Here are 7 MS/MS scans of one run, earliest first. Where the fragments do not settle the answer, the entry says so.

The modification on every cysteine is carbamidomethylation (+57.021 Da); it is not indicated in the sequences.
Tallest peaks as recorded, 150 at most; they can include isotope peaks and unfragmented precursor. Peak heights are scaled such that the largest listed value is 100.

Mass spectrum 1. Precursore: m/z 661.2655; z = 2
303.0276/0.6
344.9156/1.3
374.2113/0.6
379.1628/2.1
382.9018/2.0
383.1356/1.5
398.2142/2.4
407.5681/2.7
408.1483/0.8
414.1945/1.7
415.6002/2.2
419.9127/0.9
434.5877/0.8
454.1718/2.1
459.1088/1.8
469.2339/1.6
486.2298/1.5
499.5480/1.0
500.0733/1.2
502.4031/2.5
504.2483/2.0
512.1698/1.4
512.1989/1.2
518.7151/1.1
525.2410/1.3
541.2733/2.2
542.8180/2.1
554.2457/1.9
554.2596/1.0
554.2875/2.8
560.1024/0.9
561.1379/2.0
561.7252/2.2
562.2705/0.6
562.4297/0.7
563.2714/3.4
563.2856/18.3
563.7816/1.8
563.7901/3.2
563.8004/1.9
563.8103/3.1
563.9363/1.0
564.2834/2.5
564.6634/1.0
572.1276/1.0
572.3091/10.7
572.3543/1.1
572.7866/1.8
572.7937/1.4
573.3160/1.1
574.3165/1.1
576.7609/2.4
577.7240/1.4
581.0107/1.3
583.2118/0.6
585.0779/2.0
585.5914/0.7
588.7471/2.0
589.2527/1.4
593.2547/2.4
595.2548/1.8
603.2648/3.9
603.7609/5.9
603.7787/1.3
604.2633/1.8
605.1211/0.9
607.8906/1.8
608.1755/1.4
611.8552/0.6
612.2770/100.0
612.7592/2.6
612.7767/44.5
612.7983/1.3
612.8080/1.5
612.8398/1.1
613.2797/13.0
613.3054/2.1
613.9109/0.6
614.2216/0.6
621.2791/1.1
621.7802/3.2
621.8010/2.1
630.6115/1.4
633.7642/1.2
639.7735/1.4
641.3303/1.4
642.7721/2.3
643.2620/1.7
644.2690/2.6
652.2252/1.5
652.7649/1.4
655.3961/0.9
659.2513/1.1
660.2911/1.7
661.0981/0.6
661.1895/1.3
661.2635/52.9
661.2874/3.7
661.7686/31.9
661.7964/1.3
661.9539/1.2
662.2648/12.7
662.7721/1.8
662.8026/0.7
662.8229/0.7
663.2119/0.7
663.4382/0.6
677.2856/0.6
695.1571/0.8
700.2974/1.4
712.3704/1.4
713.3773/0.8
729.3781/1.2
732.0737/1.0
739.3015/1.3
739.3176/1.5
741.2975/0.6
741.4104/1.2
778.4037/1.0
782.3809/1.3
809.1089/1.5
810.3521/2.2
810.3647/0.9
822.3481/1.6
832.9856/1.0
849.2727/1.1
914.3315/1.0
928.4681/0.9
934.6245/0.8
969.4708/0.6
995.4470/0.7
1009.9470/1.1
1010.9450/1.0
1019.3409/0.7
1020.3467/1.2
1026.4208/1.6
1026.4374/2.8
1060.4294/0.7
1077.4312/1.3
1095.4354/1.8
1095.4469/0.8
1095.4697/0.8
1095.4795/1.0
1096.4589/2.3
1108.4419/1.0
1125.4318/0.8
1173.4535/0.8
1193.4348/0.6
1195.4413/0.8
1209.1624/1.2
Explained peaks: 374.2113 is y3 | 383.1356 is b3 | 414.1945 is b4-H3PO4 | 512.1698 is b4 | 572.3091 is y5 | 583.2118 is b5 | 612.2770 is prec-H3PO4^2 | 612.7767 is prec-H3PO4^2 iso1 | 641.3303 is y6-H3PO4 | 652.2252 is b6-H3PO4 | 661.2635 is prec^2 | 661.7686 is prec^2 iso1 | 662.2648 is prec^2 iso2 | 662.7721 is prec^2 iso3 | 712.3704 is y7-H3PO4 | 713.3773 is y7-H3PO4 iso1 | 739.3176 is y6 | 810.3521 is y7 | 1019.3409 is b9 | 1026.4208 is y9 | 1095.4354 is y10-H3PO4 | 1193.4348 is y10
First choice: KS[+79.9663]SEAS[+79.9663]PTAQR (very likely); else KSS[+79.9663]EAS[+79.9663]PTAQR (long shot)
PTMs: phosphorylation on S2 and phosphorylation on S6
Bonds covered: 8 of 10
Organism: Homo sapiens

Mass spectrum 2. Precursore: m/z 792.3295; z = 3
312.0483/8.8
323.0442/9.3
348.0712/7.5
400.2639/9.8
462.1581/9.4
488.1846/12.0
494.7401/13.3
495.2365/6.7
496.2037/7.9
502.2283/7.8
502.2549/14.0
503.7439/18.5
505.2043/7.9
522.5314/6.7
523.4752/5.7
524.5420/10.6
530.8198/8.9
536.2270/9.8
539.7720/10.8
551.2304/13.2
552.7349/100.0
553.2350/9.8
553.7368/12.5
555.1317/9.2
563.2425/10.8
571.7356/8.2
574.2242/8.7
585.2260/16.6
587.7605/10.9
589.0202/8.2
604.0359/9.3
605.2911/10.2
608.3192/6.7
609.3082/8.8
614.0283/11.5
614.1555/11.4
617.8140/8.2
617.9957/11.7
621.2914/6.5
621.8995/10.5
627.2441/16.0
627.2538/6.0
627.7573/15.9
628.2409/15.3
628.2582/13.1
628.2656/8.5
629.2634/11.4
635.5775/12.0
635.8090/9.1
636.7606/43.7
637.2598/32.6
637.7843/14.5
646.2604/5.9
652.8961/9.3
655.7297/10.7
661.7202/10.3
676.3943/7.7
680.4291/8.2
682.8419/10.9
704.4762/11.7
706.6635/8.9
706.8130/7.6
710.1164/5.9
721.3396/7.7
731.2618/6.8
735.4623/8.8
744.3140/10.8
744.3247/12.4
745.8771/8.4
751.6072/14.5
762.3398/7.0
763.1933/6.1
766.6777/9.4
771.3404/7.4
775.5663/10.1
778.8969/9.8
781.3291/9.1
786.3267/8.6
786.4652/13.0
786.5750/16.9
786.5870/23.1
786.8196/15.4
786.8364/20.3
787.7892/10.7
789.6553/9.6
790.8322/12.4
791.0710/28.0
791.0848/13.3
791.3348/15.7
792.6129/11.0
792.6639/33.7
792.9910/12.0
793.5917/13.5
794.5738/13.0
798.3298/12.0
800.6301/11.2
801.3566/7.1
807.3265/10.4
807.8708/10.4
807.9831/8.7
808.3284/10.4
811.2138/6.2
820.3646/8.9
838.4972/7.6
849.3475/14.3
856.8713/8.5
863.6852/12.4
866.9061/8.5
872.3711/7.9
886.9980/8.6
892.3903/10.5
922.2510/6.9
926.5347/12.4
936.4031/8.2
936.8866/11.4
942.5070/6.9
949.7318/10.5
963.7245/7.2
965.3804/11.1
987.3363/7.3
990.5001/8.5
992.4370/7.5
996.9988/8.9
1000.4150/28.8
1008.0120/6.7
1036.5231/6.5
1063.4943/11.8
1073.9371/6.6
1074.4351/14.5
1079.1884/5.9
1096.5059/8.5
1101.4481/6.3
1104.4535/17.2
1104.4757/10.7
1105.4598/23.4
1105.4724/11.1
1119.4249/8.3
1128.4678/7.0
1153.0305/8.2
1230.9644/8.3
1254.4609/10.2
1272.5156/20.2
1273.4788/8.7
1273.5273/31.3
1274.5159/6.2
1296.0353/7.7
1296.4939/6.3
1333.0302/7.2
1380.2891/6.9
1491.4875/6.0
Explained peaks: 400.2639 is y3 | 505.2043 is b4 | 574.2242 is b5-H2O | 744.3247 is b7-H2O | 762.3398 is b7 | 786.3267 is prec-H2O^3 | 798.3298 is y15-H2O^2 | 801.3566 is b8-H2O | 807.3265 is y15^2 | 807.8708 is y16-H3PO4^2 | 856.8713 is y16^2 | 892.3903 is y17^2 | 1000.4150 is y19^2 | 1073.9371 is y20^2 | 1074.4351 is y20^2 iso1
First choice: EVM[+15.9949]ESAVGNSSGSGQNEES[+79.9663]PRK (likely); else EVM[+15.9949]ESAVGNSSGS[+79.9663]GQNEESPRK (long shot); else EVM[+15.9949]ESAVGNSS[+79.9663]GSGQNEESPRK (long shot)
Organism: Homo sapiens

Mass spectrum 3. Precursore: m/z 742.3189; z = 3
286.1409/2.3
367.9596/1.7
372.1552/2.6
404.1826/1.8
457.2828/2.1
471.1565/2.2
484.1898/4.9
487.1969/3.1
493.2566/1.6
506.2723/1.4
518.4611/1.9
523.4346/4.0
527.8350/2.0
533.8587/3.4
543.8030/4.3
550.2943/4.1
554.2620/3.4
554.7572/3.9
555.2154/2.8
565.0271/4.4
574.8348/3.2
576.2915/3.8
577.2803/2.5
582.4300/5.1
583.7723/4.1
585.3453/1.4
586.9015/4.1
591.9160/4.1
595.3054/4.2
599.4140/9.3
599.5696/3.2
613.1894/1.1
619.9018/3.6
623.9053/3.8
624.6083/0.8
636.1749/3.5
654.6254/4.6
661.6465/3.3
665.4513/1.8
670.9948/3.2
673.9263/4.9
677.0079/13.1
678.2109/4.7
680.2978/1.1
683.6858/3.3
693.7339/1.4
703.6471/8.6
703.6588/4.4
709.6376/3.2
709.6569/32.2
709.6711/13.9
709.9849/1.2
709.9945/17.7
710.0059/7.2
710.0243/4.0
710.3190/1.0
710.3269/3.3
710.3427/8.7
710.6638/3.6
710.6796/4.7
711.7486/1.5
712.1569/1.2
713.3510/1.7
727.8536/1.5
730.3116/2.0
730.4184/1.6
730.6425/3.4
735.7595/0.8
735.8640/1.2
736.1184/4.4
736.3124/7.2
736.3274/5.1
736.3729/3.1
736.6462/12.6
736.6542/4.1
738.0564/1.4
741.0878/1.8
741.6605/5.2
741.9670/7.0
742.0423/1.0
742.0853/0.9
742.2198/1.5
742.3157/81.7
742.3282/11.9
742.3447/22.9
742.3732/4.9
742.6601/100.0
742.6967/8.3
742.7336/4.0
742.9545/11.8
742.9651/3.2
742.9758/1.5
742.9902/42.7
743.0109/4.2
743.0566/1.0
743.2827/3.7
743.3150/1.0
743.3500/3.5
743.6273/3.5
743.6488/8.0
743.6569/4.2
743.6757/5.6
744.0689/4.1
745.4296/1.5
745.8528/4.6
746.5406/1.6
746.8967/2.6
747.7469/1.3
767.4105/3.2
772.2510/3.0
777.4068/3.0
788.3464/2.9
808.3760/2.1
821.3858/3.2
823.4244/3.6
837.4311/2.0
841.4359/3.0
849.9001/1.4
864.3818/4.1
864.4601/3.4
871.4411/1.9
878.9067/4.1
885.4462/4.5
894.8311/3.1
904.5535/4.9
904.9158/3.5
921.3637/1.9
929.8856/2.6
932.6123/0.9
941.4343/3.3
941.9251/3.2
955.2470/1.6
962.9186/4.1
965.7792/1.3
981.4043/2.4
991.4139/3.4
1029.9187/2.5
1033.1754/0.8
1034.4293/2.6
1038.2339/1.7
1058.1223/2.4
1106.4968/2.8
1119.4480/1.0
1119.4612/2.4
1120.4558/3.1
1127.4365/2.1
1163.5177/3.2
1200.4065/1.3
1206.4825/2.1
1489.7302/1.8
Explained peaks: 286.1409 is internal STP | 372.1552 is b5-H3PO4 | 554.7572 is b13-H3PO4^2 | 709.6569 is prec-H3PO4^3 | 709.9849 is prec-H3PO4^3 iso1 | 709.9945 is prec-H3PO4^3 iso1 | 736.3124 is prec-H2O^3 | 736.6462 is prec-NH3^3 | 742.3157 is prec^3 | 767.4105 is y8-H3PO4 | 772.2510 is b9 | 808.3760 is y7 | 821.3858 is y16^2 | 849.9001 is y17^2 | 864.3818 is b19^2 | 864.4601 is y9-H3PO4 | 941.4343 is y20-H3PO4^2 | 981.4043 is y20-H2O^2 | 1106.4968 is y11 | 1119.4612 is b12 | 1120.4558 is b12 iso1 | 1206.4825 is b13
First choice: SGTGS[+79.9663]GGSTPHISGPGPGRPSS[+79.9663]K (long shot); else SGTGS[+79.9663]GGSTPHISGPGPGRPS[+79.9663]SK (long shot); else SGTGSGGST[+79.9663]PHISGPGPGRPSS[+79.9663]K (long shot); else SGTGSGGST[+79.9663]PHISGPGPGRPS[+79.9663]SK (long shot)

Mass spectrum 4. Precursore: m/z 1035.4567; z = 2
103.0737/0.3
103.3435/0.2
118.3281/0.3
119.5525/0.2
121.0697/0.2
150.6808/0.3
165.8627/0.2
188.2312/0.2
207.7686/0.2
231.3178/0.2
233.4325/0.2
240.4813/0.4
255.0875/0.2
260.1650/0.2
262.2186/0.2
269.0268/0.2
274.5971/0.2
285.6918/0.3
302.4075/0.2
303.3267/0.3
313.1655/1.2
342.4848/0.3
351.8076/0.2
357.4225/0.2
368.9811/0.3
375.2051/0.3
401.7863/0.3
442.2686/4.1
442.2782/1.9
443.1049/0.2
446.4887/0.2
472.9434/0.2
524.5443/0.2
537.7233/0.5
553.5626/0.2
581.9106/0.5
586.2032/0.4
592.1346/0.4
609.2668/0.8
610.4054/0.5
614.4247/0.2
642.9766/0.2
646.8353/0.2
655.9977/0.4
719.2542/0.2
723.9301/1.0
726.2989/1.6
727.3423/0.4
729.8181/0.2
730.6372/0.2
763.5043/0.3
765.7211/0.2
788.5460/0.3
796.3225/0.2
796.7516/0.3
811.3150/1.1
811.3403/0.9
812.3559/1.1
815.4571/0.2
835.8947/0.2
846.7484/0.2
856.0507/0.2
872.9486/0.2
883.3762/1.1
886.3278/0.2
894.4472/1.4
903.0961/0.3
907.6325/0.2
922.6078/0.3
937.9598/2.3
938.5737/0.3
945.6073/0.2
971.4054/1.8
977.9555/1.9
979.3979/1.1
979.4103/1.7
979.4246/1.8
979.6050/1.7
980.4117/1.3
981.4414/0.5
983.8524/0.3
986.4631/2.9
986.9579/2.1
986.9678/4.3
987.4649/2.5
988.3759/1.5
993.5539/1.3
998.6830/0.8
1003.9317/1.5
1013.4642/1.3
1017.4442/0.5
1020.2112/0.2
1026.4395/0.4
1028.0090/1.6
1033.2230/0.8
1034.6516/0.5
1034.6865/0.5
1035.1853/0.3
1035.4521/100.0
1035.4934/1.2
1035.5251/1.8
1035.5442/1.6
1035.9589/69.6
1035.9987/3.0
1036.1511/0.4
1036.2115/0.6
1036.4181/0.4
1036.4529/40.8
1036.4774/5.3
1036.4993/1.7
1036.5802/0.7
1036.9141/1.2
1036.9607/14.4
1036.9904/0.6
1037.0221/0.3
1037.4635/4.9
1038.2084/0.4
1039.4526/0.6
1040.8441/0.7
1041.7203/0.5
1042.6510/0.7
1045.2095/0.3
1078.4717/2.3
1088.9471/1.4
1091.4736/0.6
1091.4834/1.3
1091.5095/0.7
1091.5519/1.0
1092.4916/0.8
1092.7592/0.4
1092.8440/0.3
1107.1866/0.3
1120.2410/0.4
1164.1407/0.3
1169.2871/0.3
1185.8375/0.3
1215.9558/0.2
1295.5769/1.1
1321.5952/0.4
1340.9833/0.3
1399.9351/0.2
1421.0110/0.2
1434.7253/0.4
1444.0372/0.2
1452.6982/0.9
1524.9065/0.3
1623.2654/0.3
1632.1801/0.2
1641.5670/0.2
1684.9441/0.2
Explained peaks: 313.1655 is b3-H2O | 442.2686 is y4 | 537.7233 is b10-NH3^2 | 609.2668 is y5 | 811.3150 is y7 | 894.4472 is b9-H3PO4 | 979.4103 is y9 | 980.4117 is y9 iso1 | 986.4631 is prec-H3PO4^2 | 986.9579 is prec-H3PO4^2 iso1 | 986.9678 is prec-H3PO4^2 iso1 | 987.4649 is prec-H3PO4^2 iso2 | 1026.4395 is prec-H2O^2 | 1035.4521 is prec^2 | 1078.4717 is y10 | 1091.4834 is b10 | 1092.4916 is b10 iso1
First choice: RSSQPS[+79.9663]PTAVPASDS[+79.9663]PPTK (toss-up); else RSSQPSPT[+79.9663]AVPASDS[+79.9663]PPTK (long shot); else RSS[+79.9663]QPSPTAVPASDS[+79.9663]PPTK (long shot)
Organism: Homo sapiens

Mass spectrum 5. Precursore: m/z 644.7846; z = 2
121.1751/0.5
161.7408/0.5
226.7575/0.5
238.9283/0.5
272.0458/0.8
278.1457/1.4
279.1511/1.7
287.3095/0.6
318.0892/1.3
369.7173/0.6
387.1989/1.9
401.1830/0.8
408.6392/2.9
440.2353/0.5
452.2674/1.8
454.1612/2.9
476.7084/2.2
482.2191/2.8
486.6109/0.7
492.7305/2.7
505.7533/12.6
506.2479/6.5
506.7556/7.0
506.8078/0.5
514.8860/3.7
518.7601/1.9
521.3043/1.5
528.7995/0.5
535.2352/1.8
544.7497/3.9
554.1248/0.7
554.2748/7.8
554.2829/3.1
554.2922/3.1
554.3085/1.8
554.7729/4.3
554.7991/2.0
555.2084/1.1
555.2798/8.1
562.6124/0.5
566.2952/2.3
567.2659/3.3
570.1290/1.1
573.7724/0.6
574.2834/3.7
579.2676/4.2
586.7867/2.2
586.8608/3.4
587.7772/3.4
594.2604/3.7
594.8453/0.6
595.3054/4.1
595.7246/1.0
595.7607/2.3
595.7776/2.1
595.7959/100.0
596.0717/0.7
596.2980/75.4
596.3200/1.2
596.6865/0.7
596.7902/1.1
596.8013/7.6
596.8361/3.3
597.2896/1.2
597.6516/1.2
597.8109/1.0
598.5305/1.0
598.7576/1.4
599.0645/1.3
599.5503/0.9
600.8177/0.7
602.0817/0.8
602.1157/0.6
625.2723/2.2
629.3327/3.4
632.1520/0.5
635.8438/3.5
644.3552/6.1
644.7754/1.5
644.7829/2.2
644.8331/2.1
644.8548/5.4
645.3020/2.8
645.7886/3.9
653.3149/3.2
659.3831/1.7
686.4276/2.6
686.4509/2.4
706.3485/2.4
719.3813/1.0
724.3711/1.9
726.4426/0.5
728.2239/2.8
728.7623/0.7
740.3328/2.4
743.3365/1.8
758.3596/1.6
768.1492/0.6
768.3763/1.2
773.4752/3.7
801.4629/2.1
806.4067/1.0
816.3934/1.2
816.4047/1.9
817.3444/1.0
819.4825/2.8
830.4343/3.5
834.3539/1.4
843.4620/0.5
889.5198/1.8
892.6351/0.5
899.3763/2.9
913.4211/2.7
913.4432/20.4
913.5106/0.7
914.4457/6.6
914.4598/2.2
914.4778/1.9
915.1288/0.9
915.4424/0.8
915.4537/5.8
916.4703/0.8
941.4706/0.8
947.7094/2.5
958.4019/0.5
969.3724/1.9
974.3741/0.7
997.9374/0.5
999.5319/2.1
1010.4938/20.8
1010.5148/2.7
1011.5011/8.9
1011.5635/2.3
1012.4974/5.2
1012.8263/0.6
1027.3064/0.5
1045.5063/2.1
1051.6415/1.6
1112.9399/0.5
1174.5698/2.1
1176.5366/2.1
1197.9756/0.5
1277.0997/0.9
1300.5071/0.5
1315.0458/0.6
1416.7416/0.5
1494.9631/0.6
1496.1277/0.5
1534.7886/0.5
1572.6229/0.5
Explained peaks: 278.1457 is b3-H3PO4 | 505.7533 is y8^2 | 554.2748 is y9^2 | 566.2952 is y4 | 595.7959 is prec-H3PO4^2 | 596.2980 is prec-H3PO4^2 iso1 | 644.7829 is prec^2 | 653.3149 is y5 | 724.3711 is b7-H3PO4 | 816.3934 is y6 | 913.4432 is y7 | 914.4457 is y7 iso1 | 1010.4938 is y8 | 1011.5011 is y8 iso1 | 1012.4974 is y8 iso2
First choice: T[+79.9663]PPPYSVYER (near certain)
PTMs: phosphorylation on T1
Bonds covered: 6 of 9
Organism: Homo sapiens

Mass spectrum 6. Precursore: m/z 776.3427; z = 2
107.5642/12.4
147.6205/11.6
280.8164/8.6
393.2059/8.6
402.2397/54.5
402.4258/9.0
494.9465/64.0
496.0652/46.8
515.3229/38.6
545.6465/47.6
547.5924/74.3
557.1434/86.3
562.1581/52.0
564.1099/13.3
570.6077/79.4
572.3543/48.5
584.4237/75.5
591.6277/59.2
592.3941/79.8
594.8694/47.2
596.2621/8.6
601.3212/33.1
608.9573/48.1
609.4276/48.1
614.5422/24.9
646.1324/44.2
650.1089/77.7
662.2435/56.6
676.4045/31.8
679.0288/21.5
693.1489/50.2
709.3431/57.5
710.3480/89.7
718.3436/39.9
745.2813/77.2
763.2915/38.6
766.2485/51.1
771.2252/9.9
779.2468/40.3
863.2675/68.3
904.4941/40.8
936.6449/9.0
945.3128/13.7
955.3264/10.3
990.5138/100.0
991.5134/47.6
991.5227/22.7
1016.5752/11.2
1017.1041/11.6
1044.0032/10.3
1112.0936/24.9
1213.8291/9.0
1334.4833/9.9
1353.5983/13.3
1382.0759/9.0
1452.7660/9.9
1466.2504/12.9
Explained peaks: 402.2397 is y3 | 515.3229 is y4 | 562.1581 is b5 | 572.3543 is y5 | 990.5138 is y9 | 991.5134 is y9 iso1 | 991.5227 is y9 iso1
First choice: [-17.0265]-QPS[+79.9663]DASETTGLVQR (very likely)
PTMs: cyclisation to pyroglutamate on the N-terminus and phosphorylation on S3
Bonds covered: 4 of 13
Organism: Homo sapiens

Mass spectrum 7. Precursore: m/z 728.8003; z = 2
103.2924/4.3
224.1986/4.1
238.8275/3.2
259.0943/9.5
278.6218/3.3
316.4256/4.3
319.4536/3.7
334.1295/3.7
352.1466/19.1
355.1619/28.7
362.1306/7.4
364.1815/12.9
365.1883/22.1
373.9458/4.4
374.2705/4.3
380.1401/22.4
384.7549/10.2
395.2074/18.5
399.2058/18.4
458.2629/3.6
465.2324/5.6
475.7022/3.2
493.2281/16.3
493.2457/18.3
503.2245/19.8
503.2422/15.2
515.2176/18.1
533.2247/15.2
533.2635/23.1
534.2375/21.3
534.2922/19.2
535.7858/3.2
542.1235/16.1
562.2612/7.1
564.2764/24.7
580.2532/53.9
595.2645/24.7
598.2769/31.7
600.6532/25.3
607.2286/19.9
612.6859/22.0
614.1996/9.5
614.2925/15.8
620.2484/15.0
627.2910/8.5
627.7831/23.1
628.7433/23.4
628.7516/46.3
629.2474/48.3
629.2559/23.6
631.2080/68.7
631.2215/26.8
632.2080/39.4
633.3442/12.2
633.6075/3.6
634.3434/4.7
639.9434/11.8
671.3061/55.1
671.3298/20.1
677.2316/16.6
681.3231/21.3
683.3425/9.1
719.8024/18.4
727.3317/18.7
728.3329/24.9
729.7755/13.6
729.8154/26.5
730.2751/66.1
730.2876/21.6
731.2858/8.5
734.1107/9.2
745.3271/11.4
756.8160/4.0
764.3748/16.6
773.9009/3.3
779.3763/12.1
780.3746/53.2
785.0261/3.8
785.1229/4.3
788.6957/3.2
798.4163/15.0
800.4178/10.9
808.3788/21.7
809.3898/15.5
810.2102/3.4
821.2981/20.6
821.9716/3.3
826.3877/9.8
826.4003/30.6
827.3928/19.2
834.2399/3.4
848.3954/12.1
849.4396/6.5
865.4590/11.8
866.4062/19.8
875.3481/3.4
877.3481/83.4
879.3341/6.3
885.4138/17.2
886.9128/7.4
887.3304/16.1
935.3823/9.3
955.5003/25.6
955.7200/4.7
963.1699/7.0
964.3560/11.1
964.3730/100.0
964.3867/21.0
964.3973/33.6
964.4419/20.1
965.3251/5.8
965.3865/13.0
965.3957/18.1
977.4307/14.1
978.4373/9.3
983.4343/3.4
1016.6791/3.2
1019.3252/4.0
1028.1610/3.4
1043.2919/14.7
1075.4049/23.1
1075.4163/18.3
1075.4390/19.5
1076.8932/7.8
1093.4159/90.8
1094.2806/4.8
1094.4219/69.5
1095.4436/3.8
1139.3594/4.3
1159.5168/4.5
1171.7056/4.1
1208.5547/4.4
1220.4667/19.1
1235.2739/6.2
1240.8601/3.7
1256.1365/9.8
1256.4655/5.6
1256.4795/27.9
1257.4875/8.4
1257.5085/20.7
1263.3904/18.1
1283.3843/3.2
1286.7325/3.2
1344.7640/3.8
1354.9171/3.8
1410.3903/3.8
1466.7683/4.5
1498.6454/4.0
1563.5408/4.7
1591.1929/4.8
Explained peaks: 364.1815 is b3 | 465.2324 is a4 | 493.2281 is b4 | 533.2247 is y5-H3PO4 | 580.2532 is b5 | 628.7433 is y10^2 | 631.2080 is y5 | 632.2080 is y5 iso1 | 719.8024 is prec-H2O^2 | 779.3763 is y7-H3PO4 | 808.3788 is b7-H2O | 826.4003 is b7 | 866.4062 is y8-H3PO4 | 877.3481 is y7 | 964.3730 is y8 | 1075.4049 is y9-H2O | 1093.4159 is y9 | 1094.4219 is y9 iso1 | 1256.4795 is y10 | 1257.4875 is y10 iso1
First choice: SLYESFVSSS[+79.9663]DR (toss-up); else SLYESFVSS[+79.9663]SDR (long shot); else SLYESFVS[+79.9663]SSDR (long shot)
Organism: Homo sapiens

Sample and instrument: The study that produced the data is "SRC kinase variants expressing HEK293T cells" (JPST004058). The sample was sourced from Homo sapiens. HEK293T cells expressing GFP-fused SRC kinase domain variants were compared with GFP-only control cells. Phosphopeptides were enriched and analysed by phosphoproteomics to study the effects of the variants. The sample: strain: HEK293T; material: cell lysate; extract: TiO2 phosphopeptide enrichment; genotype: GFP only (control). The digesting enzyme was trypsin.